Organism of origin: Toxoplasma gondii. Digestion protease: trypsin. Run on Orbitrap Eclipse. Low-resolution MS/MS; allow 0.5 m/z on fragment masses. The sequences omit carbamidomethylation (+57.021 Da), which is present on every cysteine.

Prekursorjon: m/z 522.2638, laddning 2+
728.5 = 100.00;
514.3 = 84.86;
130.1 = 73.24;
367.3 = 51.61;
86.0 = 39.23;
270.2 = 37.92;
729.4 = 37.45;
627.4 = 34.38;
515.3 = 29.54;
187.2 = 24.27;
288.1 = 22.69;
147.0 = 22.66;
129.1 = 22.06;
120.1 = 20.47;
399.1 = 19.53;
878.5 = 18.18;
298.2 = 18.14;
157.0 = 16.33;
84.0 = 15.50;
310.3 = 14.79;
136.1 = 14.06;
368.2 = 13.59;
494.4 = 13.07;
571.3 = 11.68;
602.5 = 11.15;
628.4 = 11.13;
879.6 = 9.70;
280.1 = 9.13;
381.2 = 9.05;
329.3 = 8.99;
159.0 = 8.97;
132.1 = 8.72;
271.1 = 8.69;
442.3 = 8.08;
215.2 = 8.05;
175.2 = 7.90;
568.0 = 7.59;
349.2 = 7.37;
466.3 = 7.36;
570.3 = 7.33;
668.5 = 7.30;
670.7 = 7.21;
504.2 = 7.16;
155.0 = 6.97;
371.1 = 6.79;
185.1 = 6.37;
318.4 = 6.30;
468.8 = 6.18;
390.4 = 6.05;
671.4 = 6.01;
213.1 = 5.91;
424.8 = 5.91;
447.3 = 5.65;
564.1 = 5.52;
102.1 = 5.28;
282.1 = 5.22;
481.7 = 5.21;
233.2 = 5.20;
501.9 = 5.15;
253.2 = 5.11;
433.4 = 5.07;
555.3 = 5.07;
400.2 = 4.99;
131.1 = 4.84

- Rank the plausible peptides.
  EWTLFGYK, 99%

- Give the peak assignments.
  728.5 = y6, 514.3 = y4, 130.1 = y1-17, 367.3 = y3, 86.0 = L/I immonium, 729.4 = y6 isotope, 627.4 = y5, 515.3 = y4 isotope, 288.1 = a2, 147.0 = y1, 129.1 = y1-18, 120.1 = F immonium, 399.1 = b3-18, 298.2 = b2-18, 310.3 = y2, 136.1 = Y immonium, 368.2 = y3 isotope, 628.4 = y5 isotope, 159.0 = W immonium, 349.2 = y3-18, 102.1 = a1

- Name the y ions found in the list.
  y1, y2, y3, y4, y5 and y6.

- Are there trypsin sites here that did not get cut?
  Zero.

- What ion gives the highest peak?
  The peak at m/z 728.5 comes from y6, that is, the last 6 residues (TLFGYK), charge 1+.

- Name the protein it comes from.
  Lectin family protein (TGME49_258950, S8F149), residues 286 to 293.